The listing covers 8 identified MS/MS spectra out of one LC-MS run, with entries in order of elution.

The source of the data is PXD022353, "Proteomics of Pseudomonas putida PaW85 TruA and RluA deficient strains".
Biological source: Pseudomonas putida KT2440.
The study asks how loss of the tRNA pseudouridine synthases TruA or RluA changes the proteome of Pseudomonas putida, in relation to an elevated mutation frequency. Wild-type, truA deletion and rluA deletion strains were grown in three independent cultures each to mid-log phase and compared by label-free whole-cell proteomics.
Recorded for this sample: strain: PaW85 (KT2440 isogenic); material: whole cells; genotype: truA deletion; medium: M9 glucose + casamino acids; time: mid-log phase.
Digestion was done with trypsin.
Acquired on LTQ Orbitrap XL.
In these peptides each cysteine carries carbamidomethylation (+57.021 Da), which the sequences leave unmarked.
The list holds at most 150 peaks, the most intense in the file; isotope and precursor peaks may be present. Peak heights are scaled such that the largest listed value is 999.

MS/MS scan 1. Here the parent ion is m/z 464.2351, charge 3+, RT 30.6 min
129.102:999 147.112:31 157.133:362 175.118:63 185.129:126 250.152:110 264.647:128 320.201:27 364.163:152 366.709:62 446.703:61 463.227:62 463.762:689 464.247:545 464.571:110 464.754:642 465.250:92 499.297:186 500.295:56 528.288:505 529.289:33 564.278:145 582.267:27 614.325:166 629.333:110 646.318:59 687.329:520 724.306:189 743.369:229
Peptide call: VKRDPACTVCGK (prob. 0.99)
Measured neutral mass: 1389.683 Da
Interpreted peaks: 129.102 = y1-18; 147.112 = y1; 250.152 = b4(2+); 364.163 = y3; 446.703 = y8(2+); 499.297 = b4; 564.278 = y5; 582.267 = y10(2+); 646.318 = y11(2+); 724.306 = y6

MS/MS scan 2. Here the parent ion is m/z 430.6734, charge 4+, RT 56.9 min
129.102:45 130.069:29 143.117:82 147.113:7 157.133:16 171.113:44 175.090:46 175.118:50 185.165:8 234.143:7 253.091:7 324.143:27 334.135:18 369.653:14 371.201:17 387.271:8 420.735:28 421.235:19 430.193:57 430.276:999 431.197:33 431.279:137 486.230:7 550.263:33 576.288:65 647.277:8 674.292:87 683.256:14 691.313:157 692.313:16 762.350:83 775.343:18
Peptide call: MAGMDHGNMTGMDHSK (prob. 0.90)
Measured neutral mass: 1718.664 Da
Interpreted peaks: 129.102 = y1-18; 147.113 = y1; 175.090 = a2; 234.143 = y2; 371.201 = y3; 486.230 = y4; 674.292 = y6; 775.343 = y7

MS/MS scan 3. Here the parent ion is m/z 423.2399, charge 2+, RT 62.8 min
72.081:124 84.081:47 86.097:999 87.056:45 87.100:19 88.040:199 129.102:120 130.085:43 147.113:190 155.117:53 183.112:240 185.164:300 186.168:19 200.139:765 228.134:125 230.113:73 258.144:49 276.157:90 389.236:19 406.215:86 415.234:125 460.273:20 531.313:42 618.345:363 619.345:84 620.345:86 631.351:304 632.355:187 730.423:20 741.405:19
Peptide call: NLSAAIEK (prob. 0.99)
Measured neutral mass: 844.465 Da
Interpreted peaks: 84.081 = Imm-K-17; 86.097 = Imm-L/I; 87.056 = a1; 87.100 = Imm-L/I isotope; 129.102 = y1-18; 130.085 = y1-17; 147.113 = y1; 200.139 = a2; 228.134 = b2; 230.113 = internal SAA; 258.144 = y2-18; 276.157 = y2; 389.236 = y3; 460.273 = y4; 531.313 = y5; 618.345 = y6; 619.345 = y6 isotope

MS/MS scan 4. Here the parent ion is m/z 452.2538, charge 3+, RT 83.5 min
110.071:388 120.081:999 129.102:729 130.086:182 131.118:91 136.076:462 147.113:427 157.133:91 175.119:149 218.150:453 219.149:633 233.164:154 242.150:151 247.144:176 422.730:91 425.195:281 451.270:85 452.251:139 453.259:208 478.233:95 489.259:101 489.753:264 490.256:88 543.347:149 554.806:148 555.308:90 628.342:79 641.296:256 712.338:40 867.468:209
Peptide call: VFLQGQHVEVAK (prob. 0.90)
Measured neutral mass: 1353.740 Da
Interpreted peaks: 110.071 = Imm-H; 120.081 = Imm-F; 129.102 = y1-18; 130.086 = y1-17; 147.113 = y1; 218.150 = y2; 219.149 = a2; 242.150 = internal LQ; 247.144 = b2; 452.251 = precursor(3+); 489.259 = y9-18(2+); 489.753 = y9-17(2+); 490.256 = y9-17(2+) isotope; 554.806 = y10(2+); 555.308 = y10(2+) isotope; 628.342 = y11(2+); 867.468 = y8

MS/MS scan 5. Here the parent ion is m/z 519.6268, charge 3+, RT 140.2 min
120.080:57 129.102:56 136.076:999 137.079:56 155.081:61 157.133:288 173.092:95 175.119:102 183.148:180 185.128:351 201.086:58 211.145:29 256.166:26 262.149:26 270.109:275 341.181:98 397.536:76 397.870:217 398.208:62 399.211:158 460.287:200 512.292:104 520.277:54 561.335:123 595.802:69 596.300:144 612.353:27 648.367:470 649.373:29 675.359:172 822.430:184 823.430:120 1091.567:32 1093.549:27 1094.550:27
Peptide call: ALAPITGDGLSTSVVR (prob. 0.90)
Measured neutral mass: 1555.859 Da
Interpreted peaks: 157.133 = a2; 175.119 = y1; 185.128 = b2; 256.166 = b3; 460.287 = y4; 561.335 = y5; 648.367 = y6; 649.373 = y6 isotope; 1091.567 = y11

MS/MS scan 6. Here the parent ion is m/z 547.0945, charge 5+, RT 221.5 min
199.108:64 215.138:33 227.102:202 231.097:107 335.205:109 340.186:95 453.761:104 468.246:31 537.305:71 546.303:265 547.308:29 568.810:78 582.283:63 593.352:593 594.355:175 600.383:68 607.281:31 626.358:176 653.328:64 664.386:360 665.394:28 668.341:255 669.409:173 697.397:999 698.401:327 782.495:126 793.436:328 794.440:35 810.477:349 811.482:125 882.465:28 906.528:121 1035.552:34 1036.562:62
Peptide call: LRDALGALPELQNAM(ox)SELEAPHLAR (prob. 0.90)
Measured neutral mass: 2730.436 Da
Interpreted peaks: 199.108 = internal PE-28; 227.102 = internal PE; 340.186 = internal LPE; 453.761 = y8(2+); 468.246 = internal PELQ; 582.283 = internal PELQN; 593.352 = y5; 594.355 = y5 isotope; 626.358 = b6; 653.328 = internal PELQNA; 664.386 = y6; 665.394 = y6 isotope; 697.397 = b7; 698.401 = b7 isotope; 793.436 = y7; 794.440 = y7 isotope; 810.477 = b8; 811.482 = b8 isotope; 906.528 = y8; 1035.552 = y9; 1036.562 = b10

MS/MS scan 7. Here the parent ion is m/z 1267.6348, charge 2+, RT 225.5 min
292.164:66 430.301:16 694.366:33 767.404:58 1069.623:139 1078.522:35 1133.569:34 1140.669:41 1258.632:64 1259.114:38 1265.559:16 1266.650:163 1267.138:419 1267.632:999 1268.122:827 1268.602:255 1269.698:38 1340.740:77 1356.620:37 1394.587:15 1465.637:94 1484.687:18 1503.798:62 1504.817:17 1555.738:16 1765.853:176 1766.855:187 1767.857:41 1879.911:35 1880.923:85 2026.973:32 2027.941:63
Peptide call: ASYSMEFSKYAEAPSNIVEALVK (prob. 0.90)
Measured neutral mass: 2533.255 Da
Interpreted peaks: 292.164 = internal KY; 430.301 = y4; 1069.623 = y10; 1140.669 = y11; 1258.632 = precursor-18(2+); 1259.114 = precursor-17(2+); 1265.559 = b11; 1267.632 = precursor(2+); 1269.698 = y12; 1340.740 = y13; 1394.587 = b12; 1465.637 = b13; 1503.798 = y14

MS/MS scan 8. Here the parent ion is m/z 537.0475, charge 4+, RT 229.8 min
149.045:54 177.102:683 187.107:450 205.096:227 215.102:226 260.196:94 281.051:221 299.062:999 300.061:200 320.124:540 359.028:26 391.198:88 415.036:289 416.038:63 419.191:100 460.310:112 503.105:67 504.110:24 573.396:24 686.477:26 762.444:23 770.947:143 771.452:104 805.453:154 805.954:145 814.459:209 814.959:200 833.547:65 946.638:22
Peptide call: GFDVVSGGTQNHLFLLSLIK (prob. 0.99)
Measured neutral mass: 2144.161 Da
Interpreted peaks: 177.102 = a2; 187.107 = internal VS; 205.096 = b2; 215.102 = internal DV; 260.196 = y2; 320.124 = b3; 391.198 = a4; 419.191 = b4; 460.310 = y4; 573.396 = y5; 686.477 = y6; 770.947 = y14(2+); 771.452 = y14(2+) isotope; 805.453 = y15-18(2+); 805.954 = y15-18(2+) isotope; 814.459 = y15(2+); 814.959 = y15(2+) isotope; 833.547 = y7; 946.638 = y8